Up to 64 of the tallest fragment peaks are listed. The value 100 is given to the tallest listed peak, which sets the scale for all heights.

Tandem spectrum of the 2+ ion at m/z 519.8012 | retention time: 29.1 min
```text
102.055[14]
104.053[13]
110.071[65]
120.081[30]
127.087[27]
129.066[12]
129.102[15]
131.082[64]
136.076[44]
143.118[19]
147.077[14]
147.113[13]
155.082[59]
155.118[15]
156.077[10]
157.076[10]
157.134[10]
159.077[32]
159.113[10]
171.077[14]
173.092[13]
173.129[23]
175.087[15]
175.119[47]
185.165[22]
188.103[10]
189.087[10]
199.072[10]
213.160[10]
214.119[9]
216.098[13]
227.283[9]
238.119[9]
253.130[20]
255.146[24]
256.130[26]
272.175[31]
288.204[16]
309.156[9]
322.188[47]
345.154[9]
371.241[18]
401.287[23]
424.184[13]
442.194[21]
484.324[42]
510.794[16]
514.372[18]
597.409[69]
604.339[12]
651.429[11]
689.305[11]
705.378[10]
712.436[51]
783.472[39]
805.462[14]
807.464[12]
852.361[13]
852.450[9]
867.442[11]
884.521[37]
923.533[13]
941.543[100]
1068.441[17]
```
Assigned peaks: y1 175.119, y2 272.175, y3 371.241, y4 484.324, y5 597.409, y6 712.436, y7 783.472, y8 884.521, y9 941.543, b2 155.082, b3 256.130, b5 442.194, y2-17 255.146, y9-18 923.533, b3-18 238.119, b4-18 309.156, b5-18 424.184, a2 127.087, parent-18^2+ 510.794, internal-GT-28 131.082, internal-GT 159.077, internal-TA 173.092, internal-LV-28 185.165, internal-LV 213.160
Assignment: PGTADILVPR (99%)
Mods: none
Mass error: +0.9 ppm
Explained intensity: 54%
Cleavages seen: 9 of 9
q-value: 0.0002

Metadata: Digestion: trypsin. Fragmentation | HCD.